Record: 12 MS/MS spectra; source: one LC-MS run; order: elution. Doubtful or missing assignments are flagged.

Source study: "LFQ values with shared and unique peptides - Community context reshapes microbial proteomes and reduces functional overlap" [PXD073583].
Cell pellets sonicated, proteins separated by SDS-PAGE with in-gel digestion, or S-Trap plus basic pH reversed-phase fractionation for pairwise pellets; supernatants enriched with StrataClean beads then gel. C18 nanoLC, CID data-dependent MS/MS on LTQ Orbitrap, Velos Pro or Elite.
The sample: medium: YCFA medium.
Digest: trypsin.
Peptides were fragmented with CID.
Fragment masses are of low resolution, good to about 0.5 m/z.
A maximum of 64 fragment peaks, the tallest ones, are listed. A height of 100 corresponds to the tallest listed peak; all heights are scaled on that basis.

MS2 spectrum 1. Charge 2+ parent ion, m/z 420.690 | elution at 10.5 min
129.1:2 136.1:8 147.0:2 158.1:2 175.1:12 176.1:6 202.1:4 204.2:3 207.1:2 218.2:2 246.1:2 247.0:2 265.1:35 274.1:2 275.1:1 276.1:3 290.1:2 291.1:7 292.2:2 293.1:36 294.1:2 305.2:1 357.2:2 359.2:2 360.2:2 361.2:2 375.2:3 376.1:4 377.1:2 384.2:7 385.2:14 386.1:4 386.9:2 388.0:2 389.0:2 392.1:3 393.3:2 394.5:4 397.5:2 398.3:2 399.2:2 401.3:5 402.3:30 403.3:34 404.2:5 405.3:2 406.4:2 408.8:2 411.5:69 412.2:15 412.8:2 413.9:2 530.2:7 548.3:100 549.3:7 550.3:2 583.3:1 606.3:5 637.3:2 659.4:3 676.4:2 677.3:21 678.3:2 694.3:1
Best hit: YEEQSGK
Conf.: 70%
Fragment matches: 147.0: y1; 204.2: y2; 265.1: a2; 291.1: y3; 293.1: b2; 401.3: y4-H2O; 411.5: prec-H2O++; 530.2: y5-H2O; 548.3: y5; 549.3: y5 isotope; 659.4: y6-H2O; 677.3: y6; 678.3: y6 isotope

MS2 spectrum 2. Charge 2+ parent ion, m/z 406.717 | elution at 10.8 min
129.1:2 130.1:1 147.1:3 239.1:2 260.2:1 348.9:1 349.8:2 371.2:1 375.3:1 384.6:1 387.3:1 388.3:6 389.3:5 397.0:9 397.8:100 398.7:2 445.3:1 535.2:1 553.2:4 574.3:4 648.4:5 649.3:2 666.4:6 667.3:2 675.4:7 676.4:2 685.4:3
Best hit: HTENALK
Conf.: 90%
Fragment matches: 147.1: y1; 260.2: y2; 397.8: prec-H2O++; 553.2: b5; 574.3: y5; 648.4: b6-H2O; 666.4: b6; 667.3: b6 isotope; 675.4: y6; 676.4: y6 isotope

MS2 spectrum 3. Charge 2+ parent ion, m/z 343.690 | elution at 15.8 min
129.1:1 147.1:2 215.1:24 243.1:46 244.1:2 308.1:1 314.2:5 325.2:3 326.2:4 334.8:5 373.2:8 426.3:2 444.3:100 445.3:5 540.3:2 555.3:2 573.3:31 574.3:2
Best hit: LETGVAP
Conf.: 45%
Fragment matches: 215.1: a2; 243.1: b2; 325.2: y4-H2O; 326.2: b3-H2O; 334.8: prec-H2O++; 373.2: a4; 426.3: y5-H2O; 444.3: y5; 445.3: y5 isotope; 555.3: y6-H2O; 573.3: y6; 574.3: y6 isotope

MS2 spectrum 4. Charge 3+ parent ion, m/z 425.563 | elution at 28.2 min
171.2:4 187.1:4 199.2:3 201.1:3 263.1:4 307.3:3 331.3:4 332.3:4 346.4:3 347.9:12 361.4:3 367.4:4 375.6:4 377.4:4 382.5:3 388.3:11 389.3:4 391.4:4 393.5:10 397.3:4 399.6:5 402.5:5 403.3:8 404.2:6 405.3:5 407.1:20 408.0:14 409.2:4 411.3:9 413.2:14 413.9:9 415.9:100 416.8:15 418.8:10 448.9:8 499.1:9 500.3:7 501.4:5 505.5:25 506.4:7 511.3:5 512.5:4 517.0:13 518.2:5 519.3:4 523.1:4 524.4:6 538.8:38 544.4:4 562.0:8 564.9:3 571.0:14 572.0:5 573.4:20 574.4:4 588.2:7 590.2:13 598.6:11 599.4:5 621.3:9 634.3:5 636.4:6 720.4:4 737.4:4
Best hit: EAGKIYDTIHK
Conf.: 35%
Fragment matches: 201.1: b2; 397.3: y3; 499.1: b5; 573.4: y10++

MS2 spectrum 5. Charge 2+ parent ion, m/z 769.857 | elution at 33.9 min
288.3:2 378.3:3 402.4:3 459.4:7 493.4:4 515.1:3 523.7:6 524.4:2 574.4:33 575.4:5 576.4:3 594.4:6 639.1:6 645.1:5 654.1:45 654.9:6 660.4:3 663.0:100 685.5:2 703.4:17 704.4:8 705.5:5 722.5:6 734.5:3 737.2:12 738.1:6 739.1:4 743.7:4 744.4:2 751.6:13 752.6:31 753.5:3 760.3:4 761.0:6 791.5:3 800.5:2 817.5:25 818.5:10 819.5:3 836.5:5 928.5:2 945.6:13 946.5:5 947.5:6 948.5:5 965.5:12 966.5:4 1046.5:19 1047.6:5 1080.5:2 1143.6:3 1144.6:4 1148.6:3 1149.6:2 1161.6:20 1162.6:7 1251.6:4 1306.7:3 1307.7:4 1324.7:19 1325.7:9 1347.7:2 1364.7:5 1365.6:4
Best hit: unidentified

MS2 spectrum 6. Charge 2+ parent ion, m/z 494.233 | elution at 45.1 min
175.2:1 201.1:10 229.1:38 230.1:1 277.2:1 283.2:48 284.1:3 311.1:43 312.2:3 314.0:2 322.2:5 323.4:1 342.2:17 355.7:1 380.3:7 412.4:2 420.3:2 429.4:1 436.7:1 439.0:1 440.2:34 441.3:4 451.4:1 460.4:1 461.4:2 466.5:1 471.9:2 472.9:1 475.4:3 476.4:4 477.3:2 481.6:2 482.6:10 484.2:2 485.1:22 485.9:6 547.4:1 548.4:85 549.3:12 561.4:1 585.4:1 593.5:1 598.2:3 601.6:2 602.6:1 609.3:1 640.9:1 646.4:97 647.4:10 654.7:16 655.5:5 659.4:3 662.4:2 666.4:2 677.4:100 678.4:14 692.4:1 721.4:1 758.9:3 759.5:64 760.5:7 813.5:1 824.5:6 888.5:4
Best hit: YFEPEFR
Conf.: 95%
Fragment matches: 283.2: a2; 311.1: b2; 322.2: y2; 440.2: b3; 441.3: b3 isotope; 485.1: prec-H2O++; 548.4: y4; 549.3: y4 isotope; 659.4: y5-H2O; 666.4: b5; 677.4: y5; 678.4: y5 isotope; 824.5: y6

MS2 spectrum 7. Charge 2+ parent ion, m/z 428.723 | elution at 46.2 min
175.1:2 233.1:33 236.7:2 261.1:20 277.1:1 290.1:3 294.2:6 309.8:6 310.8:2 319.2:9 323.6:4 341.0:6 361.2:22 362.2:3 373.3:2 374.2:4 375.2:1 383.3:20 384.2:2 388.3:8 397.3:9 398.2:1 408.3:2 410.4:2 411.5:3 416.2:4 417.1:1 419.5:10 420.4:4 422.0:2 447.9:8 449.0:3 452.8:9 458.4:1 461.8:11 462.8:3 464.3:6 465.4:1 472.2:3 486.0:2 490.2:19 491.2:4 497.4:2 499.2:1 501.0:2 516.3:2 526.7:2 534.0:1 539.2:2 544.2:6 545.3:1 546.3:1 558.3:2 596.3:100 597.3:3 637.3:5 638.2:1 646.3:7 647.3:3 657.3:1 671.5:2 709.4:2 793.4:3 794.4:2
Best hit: FIGMFNK
Conf.: 50%
Fragment matches: 233.1: a2; 261.1: y2 or b2; 290.1: a3; 408.3: y3; 419.5: prec-H2O++; 596.3: y5; 597.3: y5 isotope; 709.4: y6

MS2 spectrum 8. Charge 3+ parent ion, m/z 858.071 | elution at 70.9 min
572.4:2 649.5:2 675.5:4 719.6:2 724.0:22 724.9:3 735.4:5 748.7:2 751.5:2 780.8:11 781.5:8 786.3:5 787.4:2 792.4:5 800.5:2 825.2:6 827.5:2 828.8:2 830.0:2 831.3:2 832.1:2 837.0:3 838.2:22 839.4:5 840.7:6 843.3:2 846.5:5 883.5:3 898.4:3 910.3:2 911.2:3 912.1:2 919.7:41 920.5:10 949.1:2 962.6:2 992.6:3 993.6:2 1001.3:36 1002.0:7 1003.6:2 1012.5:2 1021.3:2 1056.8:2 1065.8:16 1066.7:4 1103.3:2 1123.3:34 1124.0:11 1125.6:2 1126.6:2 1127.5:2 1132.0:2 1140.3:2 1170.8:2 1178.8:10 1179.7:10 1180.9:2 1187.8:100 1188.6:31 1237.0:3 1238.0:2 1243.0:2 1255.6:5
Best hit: no reliable match

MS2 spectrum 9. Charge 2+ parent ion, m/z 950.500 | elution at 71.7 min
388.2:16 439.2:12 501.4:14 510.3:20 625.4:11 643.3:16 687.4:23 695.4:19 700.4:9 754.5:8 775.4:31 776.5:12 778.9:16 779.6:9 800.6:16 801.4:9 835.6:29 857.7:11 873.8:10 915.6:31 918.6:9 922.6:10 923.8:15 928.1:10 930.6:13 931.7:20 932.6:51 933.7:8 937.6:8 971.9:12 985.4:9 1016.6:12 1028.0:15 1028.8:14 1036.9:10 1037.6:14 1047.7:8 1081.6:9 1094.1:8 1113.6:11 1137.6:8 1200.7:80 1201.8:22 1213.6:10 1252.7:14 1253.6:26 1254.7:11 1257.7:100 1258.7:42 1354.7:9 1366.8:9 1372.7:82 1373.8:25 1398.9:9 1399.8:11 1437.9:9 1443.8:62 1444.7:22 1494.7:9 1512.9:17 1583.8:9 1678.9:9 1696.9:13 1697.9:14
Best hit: no reliable match

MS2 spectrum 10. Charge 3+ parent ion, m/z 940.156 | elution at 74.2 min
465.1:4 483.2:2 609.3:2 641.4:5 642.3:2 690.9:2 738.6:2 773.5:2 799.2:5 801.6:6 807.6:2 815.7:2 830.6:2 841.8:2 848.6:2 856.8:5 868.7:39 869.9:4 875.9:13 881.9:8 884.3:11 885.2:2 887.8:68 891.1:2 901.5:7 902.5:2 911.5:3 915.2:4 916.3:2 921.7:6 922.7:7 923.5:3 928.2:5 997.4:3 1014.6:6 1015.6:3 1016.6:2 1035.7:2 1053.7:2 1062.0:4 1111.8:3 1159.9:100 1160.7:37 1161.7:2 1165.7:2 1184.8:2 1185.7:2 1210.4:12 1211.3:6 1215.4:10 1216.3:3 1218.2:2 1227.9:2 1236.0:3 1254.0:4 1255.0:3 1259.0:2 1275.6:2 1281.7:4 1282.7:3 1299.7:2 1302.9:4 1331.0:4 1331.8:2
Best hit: TDAVNAVDTQTNLTNFVKSHFNLLR
Conf.: 55%
Alternatives: ENQKPYLTVTAEIDENANATLLSRK 15%
Fragment matches for the first candidate: 738.6: y12++; 1014.6: y8; 1159.9: y20++

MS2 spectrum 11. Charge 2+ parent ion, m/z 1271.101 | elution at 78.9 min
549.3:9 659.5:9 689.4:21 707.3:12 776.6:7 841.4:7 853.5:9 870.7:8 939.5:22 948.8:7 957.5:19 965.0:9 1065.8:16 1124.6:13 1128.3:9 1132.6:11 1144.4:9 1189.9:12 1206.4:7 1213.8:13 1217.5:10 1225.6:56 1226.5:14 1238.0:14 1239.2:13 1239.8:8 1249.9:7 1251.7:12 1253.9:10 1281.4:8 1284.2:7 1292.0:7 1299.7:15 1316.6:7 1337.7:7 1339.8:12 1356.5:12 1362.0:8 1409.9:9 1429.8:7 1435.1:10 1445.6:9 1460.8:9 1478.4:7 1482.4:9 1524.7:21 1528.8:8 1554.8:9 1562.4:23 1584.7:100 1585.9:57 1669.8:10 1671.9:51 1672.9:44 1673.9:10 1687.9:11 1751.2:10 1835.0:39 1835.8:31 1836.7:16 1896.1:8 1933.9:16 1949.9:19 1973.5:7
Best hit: DDLYTVYSPYVTDTDSLVEFAK
Conf.: 90%
Fragment matches: 689.4: b6-H2O or y6-NH3; 707.3: b6; 776.6: y7-NH3; 939.5: b8-H2O; 957.5: b8; 1124.6: y10; 1213.8: y21++; 1217.5: b10; 1225.6: y11; 1226.5: y11 isotope; 1316.6: b11; 1584.7: y14; 1585.9: y14 isotope; 1671.9: y15; 1672.9: y15 isotope; 1835.0: y16; 1933.9: y17

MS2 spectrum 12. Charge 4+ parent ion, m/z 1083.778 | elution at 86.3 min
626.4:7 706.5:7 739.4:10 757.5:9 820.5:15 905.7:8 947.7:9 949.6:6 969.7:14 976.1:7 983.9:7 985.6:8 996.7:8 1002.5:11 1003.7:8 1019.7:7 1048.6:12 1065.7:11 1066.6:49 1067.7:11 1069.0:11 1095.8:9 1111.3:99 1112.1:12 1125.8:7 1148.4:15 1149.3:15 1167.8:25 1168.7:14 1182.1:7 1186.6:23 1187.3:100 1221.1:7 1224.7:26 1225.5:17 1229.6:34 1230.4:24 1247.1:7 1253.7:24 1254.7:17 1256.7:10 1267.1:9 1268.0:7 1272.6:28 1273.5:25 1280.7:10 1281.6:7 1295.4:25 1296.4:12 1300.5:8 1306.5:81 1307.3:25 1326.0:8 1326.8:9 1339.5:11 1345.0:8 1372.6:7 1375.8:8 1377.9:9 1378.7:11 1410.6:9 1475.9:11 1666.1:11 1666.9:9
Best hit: DM[Oxidation]SGYENYLAKDEFFGGQQVTKILTDLSGNIITVNYGSK
Conf.: 25%
Alternatives: LLAEDGSADDEIVLTSGKSYSNVFHKNGGNASFSVM[Oxidation]ANTLR with an M+1 precursor 5%
Fragment matches for the first candidate: 1069.0: y20++; 1148.4: b20++; 1253.7: y24++